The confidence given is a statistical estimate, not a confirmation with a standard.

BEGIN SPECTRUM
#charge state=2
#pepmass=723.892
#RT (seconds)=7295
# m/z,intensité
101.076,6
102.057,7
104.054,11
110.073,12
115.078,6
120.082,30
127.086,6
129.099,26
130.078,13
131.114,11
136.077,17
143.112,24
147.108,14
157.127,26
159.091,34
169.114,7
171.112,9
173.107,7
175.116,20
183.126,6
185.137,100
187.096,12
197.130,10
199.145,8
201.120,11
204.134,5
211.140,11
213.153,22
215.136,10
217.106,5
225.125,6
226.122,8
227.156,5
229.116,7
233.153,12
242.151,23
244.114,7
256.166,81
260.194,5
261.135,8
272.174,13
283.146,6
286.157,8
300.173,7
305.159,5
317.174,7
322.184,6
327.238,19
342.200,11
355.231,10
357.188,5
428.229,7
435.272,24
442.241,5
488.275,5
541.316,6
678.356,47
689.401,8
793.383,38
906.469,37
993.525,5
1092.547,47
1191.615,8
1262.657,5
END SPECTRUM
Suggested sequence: IAAVWLDGADIFR
Match probability: 99%
Alternative assignments: -
Elemental formula: C68H103N17O18 | Calculated mass: 1445.7667 Da | Backbone bonds with an ion: 9 of 12 | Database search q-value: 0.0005
Fragment ions:
120.082 Imm-F
159.091 Imm-W
171.112 int AV
175.116 y1
229.116 int LD
242.151 int AAV
256.166 b3
272.174 int WL-CO
286.157 int VW
300.173 int WL
305.159 y2-NH3
322.184 y2
327.238 a4
355.231 b4
428.229 int AAVW
435.272 y3
541.316 b5
678.356 y6
793.383 y7
906.469 y8
1092.547 y9
1191.615 y10
1262.657 y11

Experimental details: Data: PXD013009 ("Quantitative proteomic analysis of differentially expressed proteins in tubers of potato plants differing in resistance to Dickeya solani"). Sample species: Solanum tuberosum. The study compares tuber proteomes of potato cultivars and diploid Solanum hybrid clones that are highly resistant or susceptible to the soft-rot bacterium Dickeya solani. Tubers were wounded and inoculated with bacteria, mock-inoculated with water, or left intact, and sampled 8 hours later for label-free proteomics. Recorded for this sample: material: tuber tissue. Protease: trypsin. The spectra were recorded on Q Exactive.